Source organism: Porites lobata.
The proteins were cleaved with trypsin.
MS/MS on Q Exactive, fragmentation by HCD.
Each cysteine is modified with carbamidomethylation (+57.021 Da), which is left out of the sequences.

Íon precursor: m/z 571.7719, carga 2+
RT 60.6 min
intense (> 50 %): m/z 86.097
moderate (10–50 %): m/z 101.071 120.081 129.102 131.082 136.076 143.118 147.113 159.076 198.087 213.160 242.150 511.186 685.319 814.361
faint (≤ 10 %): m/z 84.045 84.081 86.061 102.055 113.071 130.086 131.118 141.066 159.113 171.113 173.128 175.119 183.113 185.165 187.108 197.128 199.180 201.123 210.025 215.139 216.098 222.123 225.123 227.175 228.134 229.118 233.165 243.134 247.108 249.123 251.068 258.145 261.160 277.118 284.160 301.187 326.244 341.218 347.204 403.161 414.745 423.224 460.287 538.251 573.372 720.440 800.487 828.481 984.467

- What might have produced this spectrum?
  GTGLEFDFEK [almost certain, 99%]

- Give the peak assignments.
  [(84.045, "immonium E-H2O"), (84.081, "immonium K-NH3"), (86.097, "immonium L/I"), (102.055, "immonium E"), (120.081, "immonium F"), (129.102, "y1-H2O+"), (130.086, "y1-NH3+"), (131.082, "a2+"), (141.066, "b2-H2O+"), (147.113, "y1+"), (159.076, "b2+"), (198.087, "b3-H2O+"), (216.098, "b3+"), (258.145, "y2-H2O+"), (423.224, "y3+"), (538.251, "y4+"), (685.319, "y5+"), (814.361, "y6+"), (984.467, "y8+")]

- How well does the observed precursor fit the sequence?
  The theoretical m/z is 571.7719, which gives an error of +0.1 ppm.

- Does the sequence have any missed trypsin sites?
  There are none.

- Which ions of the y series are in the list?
  y1, y3, y4, y5, y6 and y8.

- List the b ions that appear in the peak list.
  b2 and b3.